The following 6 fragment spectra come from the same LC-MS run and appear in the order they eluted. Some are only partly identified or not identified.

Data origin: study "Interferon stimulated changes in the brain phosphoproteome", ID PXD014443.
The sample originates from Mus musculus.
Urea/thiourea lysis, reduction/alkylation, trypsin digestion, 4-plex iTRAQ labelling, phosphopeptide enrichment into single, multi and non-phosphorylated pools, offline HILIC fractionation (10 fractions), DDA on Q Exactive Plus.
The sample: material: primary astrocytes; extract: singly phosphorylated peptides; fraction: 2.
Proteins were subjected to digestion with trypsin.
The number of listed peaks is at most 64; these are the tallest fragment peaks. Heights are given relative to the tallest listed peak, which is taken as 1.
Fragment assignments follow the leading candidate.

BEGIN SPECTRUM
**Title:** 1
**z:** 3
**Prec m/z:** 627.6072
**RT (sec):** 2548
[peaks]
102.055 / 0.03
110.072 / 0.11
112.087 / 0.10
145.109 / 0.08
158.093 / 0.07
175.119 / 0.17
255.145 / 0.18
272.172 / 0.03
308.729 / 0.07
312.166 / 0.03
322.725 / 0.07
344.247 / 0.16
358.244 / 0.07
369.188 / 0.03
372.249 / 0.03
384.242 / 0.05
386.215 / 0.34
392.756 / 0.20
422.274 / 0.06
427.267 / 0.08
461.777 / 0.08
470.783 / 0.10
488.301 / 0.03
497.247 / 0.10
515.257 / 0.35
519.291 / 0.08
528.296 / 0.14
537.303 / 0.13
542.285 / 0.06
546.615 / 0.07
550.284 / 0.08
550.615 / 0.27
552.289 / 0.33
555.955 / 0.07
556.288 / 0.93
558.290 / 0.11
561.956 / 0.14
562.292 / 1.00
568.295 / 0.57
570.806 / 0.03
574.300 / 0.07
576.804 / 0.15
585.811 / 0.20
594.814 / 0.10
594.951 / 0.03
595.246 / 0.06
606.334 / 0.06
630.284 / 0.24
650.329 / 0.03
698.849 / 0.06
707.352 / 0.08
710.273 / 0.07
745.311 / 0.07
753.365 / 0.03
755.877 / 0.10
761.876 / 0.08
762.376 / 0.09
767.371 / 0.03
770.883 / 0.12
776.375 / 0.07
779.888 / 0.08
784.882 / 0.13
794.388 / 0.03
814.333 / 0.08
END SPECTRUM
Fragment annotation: 102.055 (E immonium), 112.087 (R-NH3 immonium), 145.109 (tag ion), 158.093 (y1-NH3), 175.119 (y1), 255.145 (y2-NH3), 272.172 (y2), 312.166 (y3-NH3), 322.725 (b3^2), 358.244 (b4^2), 369.188 (y4-NH3), 372.249 (b2), 386.215 (y4), 392.756 (b5-H3PO4^2), 497.247 (y5-H2O), 515.257 (y5), 594.951 (precursor-H3PO4^3), 630.284 (y6), 745.311 (y7), 814.333 (y8-H3PO4)
Putative IDs:
- [+144.1021]-ARK[+144.1021]AS[+79.9663]SS[+79.9663]DDEGGPR: 0.75
- [+144.1021]-ARK[+144.1021]AS[+79.9663]S[+79.9663]SDDEGGPR: 0.15
- [+144.1021]-ARK[+144.1021]ASS[+79.9663]S[+79.9663]DDEGGPR: 0.10

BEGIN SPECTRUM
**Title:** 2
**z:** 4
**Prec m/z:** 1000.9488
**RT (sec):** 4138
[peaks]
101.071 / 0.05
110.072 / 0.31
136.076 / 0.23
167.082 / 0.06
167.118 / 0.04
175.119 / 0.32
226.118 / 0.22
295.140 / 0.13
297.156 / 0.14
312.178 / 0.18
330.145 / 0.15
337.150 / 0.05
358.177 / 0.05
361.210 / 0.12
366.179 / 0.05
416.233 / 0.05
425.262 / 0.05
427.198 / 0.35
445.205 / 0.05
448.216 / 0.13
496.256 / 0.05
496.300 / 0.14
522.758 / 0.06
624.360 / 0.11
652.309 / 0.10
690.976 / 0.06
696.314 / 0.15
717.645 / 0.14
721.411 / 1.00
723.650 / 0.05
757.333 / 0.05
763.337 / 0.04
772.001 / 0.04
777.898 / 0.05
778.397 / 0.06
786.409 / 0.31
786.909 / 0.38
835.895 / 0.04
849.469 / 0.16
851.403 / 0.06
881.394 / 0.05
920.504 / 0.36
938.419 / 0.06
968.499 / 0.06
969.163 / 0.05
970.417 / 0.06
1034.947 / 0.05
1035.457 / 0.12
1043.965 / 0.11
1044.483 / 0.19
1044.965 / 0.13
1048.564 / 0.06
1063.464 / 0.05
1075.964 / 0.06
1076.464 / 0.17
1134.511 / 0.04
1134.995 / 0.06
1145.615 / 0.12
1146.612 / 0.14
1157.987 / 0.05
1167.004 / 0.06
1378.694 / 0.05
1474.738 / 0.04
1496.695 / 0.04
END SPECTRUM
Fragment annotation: 101.071 (Q immonium), 110.072 (H immonium), 136.076 (Y immonium), 175.119 (y1), 226.118 (internal PQ), 297.156 (internal PQA), 312.178 (y2), 358.177 (internal YPP), 361.210 (y6^2), 425.262 (y3), 448.216 (b3), 496.300 (y4), 522.758 (b8^2), 624.360 (y5), 721.411 (y6), 723.650 (b18^3), 786.409 (y14-H3PO4^2), 786.909 (y14-H3PO4^2 isotope), 849.469 (y7), 920.504 (y8), 970.417 (b16^2), 1048.564 (y9), 1075.964 (b18-H2O^2), 1076.464 (b18-NH3^2), 1145.615 (y10), 1146.612 (y10 isotope), 1157.987 (b19-NH3^2)
Putative IDs:
- [+144.1021]-SSEPVREDSSGM[+15.9949]HHENQTYPPYS[+79.9663]PQAQPQAIHR: 0.85
- [+144.1021]-SSEPVREDSSGM[+15.9949]HHENQT[+79.9663]YPPYSPQAQPQAIHR: 0.05

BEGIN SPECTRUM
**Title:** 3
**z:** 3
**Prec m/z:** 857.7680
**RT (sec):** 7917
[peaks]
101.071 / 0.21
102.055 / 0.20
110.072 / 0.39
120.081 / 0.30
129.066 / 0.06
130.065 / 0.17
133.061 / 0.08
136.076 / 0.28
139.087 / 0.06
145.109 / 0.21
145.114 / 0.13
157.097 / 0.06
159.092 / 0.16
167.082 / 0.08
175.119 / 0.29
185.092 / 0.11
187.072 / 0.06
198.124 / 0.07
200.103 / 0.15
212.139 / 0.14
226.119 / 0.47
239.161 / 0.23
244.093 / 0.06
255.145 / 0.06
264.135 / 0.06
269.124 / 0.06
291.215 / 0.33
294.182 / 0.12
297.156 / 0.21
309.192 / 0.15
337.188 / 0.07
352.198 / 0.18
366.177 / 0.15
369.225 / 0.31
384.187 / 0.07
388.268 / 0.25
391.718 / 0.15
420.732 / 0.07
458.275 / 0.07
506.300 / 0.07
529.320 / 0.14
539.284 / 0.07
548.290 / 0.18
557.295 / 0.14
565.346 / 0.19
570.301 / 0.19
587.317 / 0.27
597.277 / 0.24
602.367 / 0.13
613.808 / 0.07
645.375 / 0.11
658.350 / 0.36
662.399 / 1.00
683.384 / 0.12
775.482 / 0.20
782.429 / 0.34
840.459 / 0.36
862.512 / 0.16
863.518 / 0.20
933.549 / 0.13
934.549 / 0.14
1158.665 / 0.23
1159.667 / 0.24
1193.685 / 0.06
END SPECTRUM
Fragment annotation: 101.071 (Q immonium), 102.055 (E immonium), 120.081 (F immonium), 145.109 (tag ion), 175.119 (y1), 255.145 (y2-NH3), 294.182 (internal PPV), 297.156 (internal APQ), 352.198 (y3-NH3), 369.225 (y3), 384.187 (internal PQAS), 391.718 (b6-H3PO4^2), 458.275 (y9-H2O^2), 529.320 (b3), 557.295 (b9-H3PO4^2), 565.346 (y5), 597.277 (b9-H2O^2), 645.375 (y6-NH3), 662.399 (y6), 775.482 (y7), 782.429 (b6-H3PO4), 862.512 (y8), 933.549 (y9), 934.549 (y9 isotope), 1158.665 (y11), 1159.667 (y11 isotope)
Putative IDs:
- [+144.1021]-VERPSS[+79.9663]PFSMAPQASLPPVPPR: 0.85
- [+144.1021]-VERPS[+79.9663]SPFSMAPQASLPPVPPR: 0.15

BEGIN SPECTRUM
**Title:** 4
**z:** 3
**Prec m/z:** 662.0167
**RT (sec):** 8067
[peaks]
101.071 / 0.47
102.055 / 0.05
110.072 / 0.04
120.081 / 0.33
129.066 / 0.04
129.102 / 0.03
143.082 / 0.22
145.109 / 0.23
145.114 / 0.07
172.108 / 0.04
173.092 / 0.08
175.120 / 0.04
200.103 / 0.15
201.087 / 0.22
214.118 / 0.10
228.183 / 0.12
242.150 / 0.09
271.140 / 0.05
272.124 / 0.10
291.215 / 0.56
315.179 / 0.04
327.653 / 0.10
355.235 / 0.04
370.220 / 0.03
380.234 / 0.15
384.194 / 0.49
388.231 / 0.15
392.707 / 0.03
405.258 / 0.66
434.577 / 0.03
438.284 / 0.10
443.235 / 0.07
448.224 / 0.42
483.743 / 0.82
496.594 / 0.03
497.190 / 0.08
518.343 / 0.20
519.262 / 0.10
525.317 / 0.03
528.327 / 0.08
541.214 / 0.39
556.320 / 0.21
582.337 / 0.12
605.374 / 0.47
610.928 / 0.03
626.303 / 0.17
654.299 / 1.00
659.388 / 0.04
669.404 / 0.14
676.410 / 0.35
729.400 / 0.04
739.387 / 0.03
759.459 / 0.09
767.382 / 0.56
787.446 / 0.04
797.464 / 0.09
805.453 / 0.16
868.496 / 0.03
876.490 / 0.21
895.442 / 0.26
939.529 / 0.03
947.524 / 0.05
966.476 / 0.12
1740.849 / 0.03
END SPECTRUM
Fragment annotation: 101.071 (Q immonium), 102.055 (E immonium), 143.082 (internal AA), 145.109 (tag ion), 172.108 (internal QA-CO), 173.092 (internal AE-CO), 200.103 (internal QA), 201.087 (internal AE), 214.118 (internal AAA), 242.150 (internal QL), 271.140 (internal QAA), 272.124 (internal AAE), 291.215 (y1), 315.179 (b2-H3PO4), 355.235 (internal QLL), 388.231 (y2-NH3), 405.258 (y2), 443.235 (b3-H3PO4), 518.343 (y3), 541.214 (b3), 556.320 (b4-H3PO4), 605.374 (y4), 626.303 (a4), 654.299 (b4), 659.388 (y5-NH3), 669.404 (b5-H3PO4), 676.410 (y5), 739.387 (a5), 767.382 (b5), 787.446 (y6-H2O), 797.464 (b6-H3PO4), 805.453 (y6), 868.496 (b7-H3PO4), 876.490 (y7), 895.442 (b6), 939.529 (b8-H3PO4), 947.524 (y8), 966.476 (b7)
Putative IDs:
- [+144.1021]-ST[+79.9663]QLLQAAAAEASLNK[+144.1021]: 0.70
- [+144.1021]-S[+79.9663]TQLLQAAAAEASLNK[+144.1021]: 0.30

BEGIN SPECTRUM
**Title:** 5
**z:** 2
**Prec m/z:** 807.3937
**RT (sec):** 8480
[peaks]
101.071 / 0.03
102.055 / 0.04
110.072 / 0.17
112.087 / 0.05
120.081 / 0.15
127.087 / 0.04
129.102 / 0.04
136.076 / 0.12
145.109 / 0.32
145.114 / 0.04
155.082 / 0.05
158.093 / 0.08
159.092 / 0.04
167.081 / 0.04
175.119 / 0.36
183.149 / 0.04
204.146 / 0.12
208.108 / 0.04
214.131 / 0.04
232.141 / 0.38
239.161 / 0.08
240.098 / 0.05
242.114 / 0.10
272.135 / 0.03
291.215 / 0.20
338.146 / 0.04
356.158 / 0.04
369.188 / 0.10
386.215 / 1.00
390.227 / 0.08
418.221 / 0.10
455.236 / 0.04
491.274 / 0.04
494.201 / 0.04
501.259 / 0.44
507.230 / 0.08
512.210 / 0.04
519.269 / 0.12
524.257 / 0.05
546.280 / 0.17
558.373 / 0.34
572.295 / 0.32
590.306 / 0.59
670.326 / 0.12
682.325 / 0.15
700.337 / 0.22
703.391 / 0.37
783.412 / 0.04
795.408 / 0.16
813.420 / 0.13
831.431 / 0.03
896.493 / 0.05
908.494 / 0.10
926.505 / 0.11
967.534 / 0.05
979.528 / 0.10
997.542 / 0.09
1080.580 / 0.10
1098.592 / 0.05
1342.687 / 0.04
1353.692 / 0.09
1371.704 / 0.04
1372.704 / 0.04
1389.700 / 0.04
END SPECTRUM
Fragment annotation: 112.087 (R-NH3 immonium), 127.087 (internal PG-CO), 145.109 (tag ion), 155.082 (internal PG), 158.093 (y1-NH3), 159.092 (W immonium), 175.119 (y1), 204.146 (a1), 214.131 (y2-H2O), 232.141 (b1), 272.135 (y3-NH3), 369.188 (y4-NH3), 386.215 (y4), 390.227 (a2), 418.221 (b2), 455.236 (y5-H3PO4), 491.274 (a3), 501.259 (b3-H2O), 519.269 (b3), 572.295 (b4-H2O), 590.306 (b4), 700.337 (y8-H3PO4), 703.391 (b5), 813.420 (y9-H3PO4), 926.505 (y10-H3PO4), 997.542 (y11-H3PO4), 1098.592 (y12-H3PO4)
Putative IDs:
- [+144.1021]-SWTALLSASS[+79.9663]PGGR: 0.80
- [+144.1021]-SWTALLS[+79.9663]ASSPGGR: 0.15
- [+144.1021]-SWTALLSAS[+79.9663]SPGGR: 0.05

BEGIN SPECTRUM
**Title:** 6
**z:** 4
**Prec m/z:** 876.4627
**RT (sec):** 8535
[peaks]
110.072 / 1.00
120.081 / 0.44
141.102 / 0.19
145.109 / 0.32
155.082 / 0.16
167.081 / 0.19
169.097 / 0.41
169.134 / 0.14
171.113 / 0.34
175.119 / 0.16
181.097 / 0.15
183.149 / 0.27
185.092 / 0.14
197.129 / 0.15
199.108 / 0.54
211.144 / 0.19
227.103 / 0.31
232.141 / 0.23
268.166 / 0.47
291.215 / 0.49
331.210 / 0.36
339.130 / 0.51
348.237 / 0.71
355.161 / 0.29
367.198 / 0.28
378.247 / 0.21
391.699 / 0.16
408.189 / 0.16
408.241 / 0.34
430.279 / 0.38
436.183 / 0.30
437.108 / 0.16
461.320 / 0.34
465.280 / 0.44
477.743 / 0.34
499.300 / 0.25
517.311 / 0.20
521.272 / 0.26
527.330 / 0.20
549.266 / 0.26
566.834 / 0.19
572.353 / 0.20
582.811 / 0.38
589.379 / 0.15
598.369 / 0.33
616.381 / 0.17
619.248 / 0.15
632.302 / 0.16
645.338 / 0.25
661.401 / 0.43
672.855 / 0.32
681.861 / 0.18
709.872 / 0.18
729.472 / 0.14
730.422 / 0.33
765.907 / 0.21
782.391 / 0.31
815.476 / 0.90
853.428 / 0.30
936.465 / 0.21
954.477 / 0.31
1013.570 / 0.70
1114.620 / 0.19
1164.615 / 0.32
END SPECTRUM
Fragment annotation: 110.072 (H immonium), 141.102 (internal PA-CO), 145.109 (tag ion), 155.082 (internal PG), 169.097 (internal PA), 171.113 (internal AV), 181.097 (internal TP-H2O), 183.149 (internal PL-CO), 199.108 (internal TP), 211.144 (internal PL), 227.103 (internal PE), 268.166 (internal PAV), 291.215 (y1), 331.210 (y2-NH3), 348.237 (y2), 355.161 (internal PEQ), 367.198 (internal PTPA), 391.699 (b6^2), 408.241 (y6^2), 437.108 (internal PGDS[+79.9663]), 461.320 (y3), 477.743 (b8^2), 572.353 (y4-NH3), 582.811 (b10^2), 589.379 (y4), 645.338 (b5), 672.855 (b12-H2O^2), 681.861 (b12^2), 765.907 (b14^2), 782.391 (b6), 815.476 (y6), 853.428 (b7), 936.465 (b8-H2O), 954.477 (b8), 1013.570 (y8), 1114.620 (y9), 1164.615 (b10)
Putative IDs:
- [+144.1021]-GDLSQHATPLPTPAVLPGDS[+79.9663]PITPTPEQIGK[+144.1021]: 0.80
- [+144.1021]-GDLSQHATPLPT[+79.9663]PAVLPGDSPITPTPEQIGK[+144.1021]: 0.05
- anything else: 0.15